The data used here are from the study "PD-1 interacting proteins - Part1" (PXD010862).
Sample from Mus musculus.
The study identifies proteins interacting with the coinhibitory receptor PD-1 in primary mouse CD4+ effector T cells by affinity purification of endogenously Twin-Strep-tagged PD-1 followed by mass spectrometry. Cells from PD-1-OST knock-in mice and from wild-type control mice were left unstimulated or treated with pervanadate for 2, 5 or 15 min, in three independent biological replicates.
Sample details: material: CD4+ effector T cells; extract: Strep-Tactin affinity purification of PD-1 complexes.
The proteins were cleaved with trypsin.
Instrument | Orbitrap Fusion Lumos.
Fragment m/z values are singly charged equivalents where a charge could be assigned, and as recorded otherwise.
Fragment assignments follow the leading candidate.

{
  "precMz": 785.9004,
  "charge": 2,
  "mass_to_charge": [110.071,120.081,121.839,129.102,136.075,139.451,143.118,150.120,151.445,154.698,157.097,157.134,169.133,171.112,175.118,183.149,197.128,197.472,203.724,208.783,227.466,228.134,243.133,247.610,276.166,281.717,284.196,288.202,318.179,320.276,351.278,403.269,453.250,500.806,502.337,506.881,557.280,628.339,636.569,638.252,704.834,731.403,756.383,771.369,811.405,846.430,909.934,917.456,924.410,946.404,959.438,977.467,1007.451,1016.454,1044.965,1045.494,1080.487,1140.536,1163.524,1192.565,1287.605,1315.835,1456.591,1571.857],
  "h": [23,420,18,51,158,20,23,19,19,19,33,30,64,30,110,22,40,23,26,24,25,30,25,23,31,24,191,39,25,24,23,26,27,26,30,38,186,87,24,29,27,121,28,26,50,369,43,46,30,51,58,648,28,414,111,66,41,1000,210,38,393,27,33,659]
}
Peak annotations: 175.118 is y1 +R; 276.166 is y2 +T; 502.337 is y4 +LI; 731.403 is y6 +ND; 846.430 is y7 +D; 977.467 is y8 +M; 1140.536 is y9 +Y; 1287.605 is y10 +F; 171.112 is b2 +IG; 284.196 is b3 +L; 143.118 is a2; 318.179 is int. GLF; 120.081 is Imm-F; 136.075 is Imm-Y
Top candidate: IGLFYMDNDLITR (0.99)
Formula: C71H111N17O21S
Calculated mass: 1569.7861 Da
Precursor error: +0.1 ppm
From protein: 26S proteasome non-ATPase regulatory subunit 6 (Psmd6, Q99JI4)
Residues: 147-159
Protein's organism: Mus musculus
Order not shown by the fragments: I1-G2, N8-D9